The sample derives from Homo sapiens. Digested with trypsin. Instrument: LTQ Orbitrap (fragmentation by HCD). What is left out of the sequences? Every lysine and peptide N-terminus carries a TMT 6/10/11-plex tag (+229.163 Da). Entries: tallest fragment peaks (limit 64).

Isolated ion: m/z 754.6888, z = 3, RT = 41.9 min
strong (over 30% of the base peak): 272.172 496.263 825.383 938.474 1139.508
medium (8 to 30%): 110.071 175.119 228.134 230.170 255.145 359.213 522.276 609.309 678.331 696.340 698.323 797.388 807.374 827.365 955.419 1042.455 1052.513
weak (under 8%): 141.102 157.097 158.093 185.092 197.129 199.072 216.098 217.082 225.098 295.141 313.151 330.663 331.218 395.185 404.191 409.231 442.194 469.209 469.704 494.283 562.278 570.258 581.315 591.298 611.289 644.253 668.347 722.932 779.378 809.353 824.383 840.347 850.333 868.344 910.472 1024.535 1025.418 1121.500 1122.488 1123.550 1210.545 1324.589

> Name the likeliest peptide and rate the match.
{"EYSSELNAPSQESDSHPR": "99%"}

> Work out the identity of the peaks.
imm(H): 110.071
int(PS-CO): 157.097
y1-NH3: 158.093
y1: 175.119
int(PS): 185.092
int(SE-H2O): 199.072
int(SQ): 216.098
int(SE): 217.082
int(SH): 225.098
int(LN): 228.134
whole tag: 230.170
y2-NH3: 255.145
y2: 272.172
int(PSQ-H2O): 295.141
int(PSQ): 313.151
a1: 331.218
b1: 359.213
y3: 409.231
int(PSQE): 442.194
y8-H2O++: 469.209
y8-NH3++: 469.704
a2: 494.283
y4: 496.263
b2: 522.276
y10++: 570.258
a3: 581.315
b3-H2O: 591.298
b3: 609.309
y5: 611.289
int(PSQESD): 644.253
a4: 668.347
b4-H2O: 678.331
b4: 696.340
y6: 698.323
a5: 797.388
b5-H2O: 807.374
y7-H2O: 809.353
b5: 825.383
y7: 827.365
a6: 910.472
b6: 938.474
y8: 955.419
y9: 1042.455
b7: 1052.513
y10-H2O: 1121.500
y10-NH3: 1122.488
b8: 1123.550
y10: 1139.508
y11: 1210.545
y12: 1324.589

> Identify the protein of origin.
RNA-binding protein 25 (RBM25, P49756), residues 217 to 234.

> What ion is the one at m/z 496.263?
m/z 496.263 is assigned as y4, that is, the last 4 residues (SHPR), charge 1+.

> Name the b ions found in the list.
b1, b2, b3, b4, b5, b6, b7 and b8.

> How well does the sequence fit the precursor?
Error +2.1 ppm vs. calculated m/z 754.6873.